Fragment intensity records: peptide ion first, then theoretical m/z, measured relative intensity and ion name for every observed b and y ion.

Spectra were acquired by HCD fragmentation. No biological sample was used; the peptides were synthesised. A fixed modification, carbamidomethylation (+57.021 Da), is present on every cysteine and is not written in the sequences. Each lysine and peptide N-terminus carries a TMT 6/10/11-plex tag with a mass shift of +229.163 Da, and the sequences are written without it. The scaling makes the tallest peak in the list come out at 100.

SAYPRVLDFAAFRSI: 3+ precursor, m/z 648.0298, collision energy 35
219.134 [1] y2
388.239 [1] b2
402.732 [3] b5++
551.303 [4] b3
566.322 [15] b8++
593.341 [1] y5
639.856 [1] b9++
648.355 [100] b4
664.378 [1] y6
675.374 [3] b10++
710.893 [4] b11++
784.427 [1] b12++
811.446 [6] y7
926.473 [2] y8

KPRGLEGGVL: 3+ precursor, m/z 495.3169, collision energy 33
132.102 [30] y1
231.170 [4] y2
294.218 [3] b1++
420.795 [1] b3++
570.369 [5] b6++
587.428 [1] b1
598.879 [5] b7++
627.390 [100] b8++
676.924 [52] b9++
897.515 [1] y9

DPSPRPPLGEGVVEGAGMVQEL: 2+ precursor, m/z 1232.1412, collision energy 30
132.102 [3] y1
261.145 [1] y2
345.197 [100] b1
389.203 [4] y3
488.271 [1] y4
529.282 [5] b3
676.333 [1] y6
716.393 [2] b12++
765.927 [3] b13++
782.436 [4] b5
804.392 [2] y8
830.449 [12] b14++
858.960 [4] b15++
894.478 [8] b16++
922.989 [21] b17++
988.509 [30] b18++
1038.043 [26] b19++
1060.046 [5] y21++
1089.625 [2] b8
1102.073 [24] b20++
1166.594 [23] b21++
1275.689 [3] b10
1431.779 [3] b12
1530.848 [3] b13
1659.890 [3] b14
1681.847 [2] y17
1787.949 [1] b16
1844.970 [1] b17
1935.000 [1] y19
1976.011 [1] b18

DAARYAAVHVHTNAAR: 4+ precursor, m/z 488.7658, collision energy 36
175.119 [14] y1
246.156 [2] y2
317.193 [4] y3
322.190 [6] b4++
335.175 [32] y6++
345.197 [7] b1
384.709 [5] y7++
395.551 [8] b9+++
416.234 [4] b2
431.236 [19] y4
439.240 [2] b6++
453.239 [3] y8++
474.260 [7] b11+++
474.759 [26] b7++
487.271 [4] b3
489.264 [28] y13+++
502.773 [1] y9++
507.942 [1] b12+++
524.293 [76] b8++
532.284 [63] y5
536.622 [3] y15+++
538.291 [3] y10++
545.957 [3] b13+++
569.636 [3] b14+++
573.810 [3] y11++
592.822 [100] b9++
593.315 [60] b15+++
642.357 [22] b10++
655.342 [1] y12++
669.343 [35] y6
768.411 [6] y7
905.470 [2] y8
948.510 [4] b7
1047.578 [10] b8

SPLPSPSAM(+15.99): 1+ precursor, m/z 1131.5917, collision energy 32
166.053 [2] y1
237.090 [3] y2
317.202 [31] b1
414.255 [4] b2
421.175 [36] y4
508.207 [5] y5
527.339 [100] b3
605.260 [33] y6
624.392 [5] b4
711.424 [50] b5
718.344 [3] y7
815.397 [13] y8
895.509 [9] b7
966.546 [18] b8

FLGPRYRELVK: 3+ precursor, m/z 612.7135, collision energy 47
376.276 [100] y1
377.239 [78] b1
400.753 [7] b5++
475.344 [44] y2
490.323 [44] b2
518.821 [3] y6++
547.344 [44] b3
560.335 [6] b7++
588.428 [25] y3
644.397 [4] b4
673.909 [4] y9++
681.398 [4] b9++
717.471 [16] y4
730.451 [2] y10++
730.932 [4] b10++
800.498 [3] b5
963.561 [4] b6

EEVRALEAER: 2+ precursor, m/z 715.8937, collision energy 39
175.119 [100] y1
304.162 [5] y2
359.213 [32] b1
375.199 [42] y3
422.735 [4] y7++
472.270 [24] y8++
488.255 [20] b2
528.798 [13] b7++
536.791 [23] y9++
587.324 [6] b3
617.325 [5] y5
628.838 [16] b9++
688.362 [20] y6
743.425 [5] b4
943.532 [5] y8
1056.589 [15] b7
1256.668 [16] b9

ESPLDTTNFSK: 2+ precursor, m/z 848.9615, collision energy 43
359.213 [100] b1
376.276 [51] y1
446.245 [64] b2
463.308 [39] y2
543.298 [5] b3
610.376 [24] y3
656.382 [14] b4
724.419 [15] y4
771.409 [64] b5
825.467 [9] y5
872.456 [8] b6
926.514 [16] y6
973.504 [4] b7
1041.541 [6] y7
1087.547 [7] b8
1251.678 [5] y9

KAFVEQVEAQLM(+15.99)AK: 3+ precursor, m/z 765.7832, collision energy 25
294.218 [2] b1++
297.678 [5] y3++
329.736 [3] b2++
354.220 [18] y4++
376.276 [53] y1
403.270 [10] b3++
418.249 [12] y5++
447.313 [80] y2
452.805 [17] b4++
453.768 [10] y6++
517.326 [28] b5++
581.355 [60] b6++
587.428 [3] b1
594.348 [100] y3
630.889 [85] b7++
658.465 [3] b2
695.411 [98] b8++
707.432 [75] y4
730.929 [75] b9++
794.959 [97] b10++
805.534 [3] b3
835.491 [40] y5
851.501 [58] b11++
904.602 [8] b4
906.528 [38] y6
925.018 [13] b12++
960.537 [7] b13++
1033.645 [10] b5
1035.571 [37] y7
1134.639 [10] y8
1161.703 [8] b6
1260.772 [10] b7
1389.814 [10] b8
1460.851 [7] b9
1588.910 [2] b10

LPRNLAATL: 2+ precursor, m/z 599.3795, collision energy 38
132.102 [20] y1
233.150 [73] y2
304.187 [4] y3
343.254 [84] b1
355.729 [27] b4++
412.271 [24] b5++
447.790 [60] b6++
483.308 [74] b7++
533.832 [73] b8++
596.408 [6] b3
710.451 [4] b4
823.535 [6] b5
855.505 [100] y8
894.572 [15] b6
965.609 [19] b7
1066.657 [4] b8

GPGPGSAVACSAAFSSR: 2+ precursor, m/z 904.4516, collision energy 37
175.119 [35] y1
262.151 [10] y2
287.192 [100] b1
349.183 [14] y3
384.244 [12] b2
441.266 [52] b3
496.251 [12] y4
567.289 [12] y5
595.340 [14] b5
638.326 [12] y6
682.372 [21] b6
684.322 [12] y14++
753.409 [54] b7
761.359 [30] y16++
852.478 [43] b8
885.388 [23] y8
923.515 [30] b9
956.425 [41] y9
1055.494 [23] y10
1083.545 [8] b10
1126.531 [18] y11
1170.578 [8] b11
1213.563 [14] y12
1241.615 [10] b12
1270.584 [8] y13
1312.652 [11] b13
1367.637 [22] y14
1424.659 [13] y15
1459.720 [3] b14
1521.711 [21] y16
1633.784 [6] b16